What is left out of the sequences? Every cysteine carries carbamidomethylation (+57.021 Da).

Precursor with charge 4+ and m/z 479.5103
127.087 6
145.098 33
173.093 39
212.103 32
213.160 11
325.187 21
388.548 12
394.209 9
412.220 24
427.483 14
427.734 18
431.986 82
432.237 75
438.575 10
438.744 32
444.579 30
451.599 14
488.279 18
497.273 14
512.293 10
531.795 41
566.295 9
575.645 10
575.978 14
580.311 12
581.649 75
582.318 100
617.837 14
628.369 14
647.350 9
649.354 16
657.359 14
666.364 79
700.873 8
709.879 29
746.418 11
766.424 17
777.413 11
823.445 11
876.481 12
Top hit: ATPNISPATSVVQHSHLR [99%]
Modified residues: none; Monoisotopic mass: 1914.0072 Da; Mass error: +2.6 ppm; Bond coverage: 13 of 17; From protein: BTB/POZ domain-containing protein KCTD3 (KCTD3, Q9Y597); Residues: 607-624; Species: Homo sapiens; Precursor neutral mass: 1914.012 Da; Residues whose order the peaks leave open: A1-T2, S15-R18
Explained peaks: 582.318: y10++, 666.364: y12++, 581.649: y16+++, 531.795: y9++, 173.093: b2+, 145.098: a2+, 212.103: internal PN, 438.744: y7++, 444.579: y12+++, 709.879: y13++, 412.220: internal PNIS, 325.187: internal PNI, 488.279: y8++, 766.424: y14++, 649.354: y5+, 617.837: y11++, 657.359: y12-H2O++, 497.273: b5+, 580.311: internal PNISPA, 876.481: y7+, 388.548: y10+++, 823.445: y15++, 777.413: y6+, 512.293: y4+, 566.295: b6-H2O+, 700.873: y13-H2O++

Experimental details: organism=Homo sapiens. Precursor fragmentation: HCD.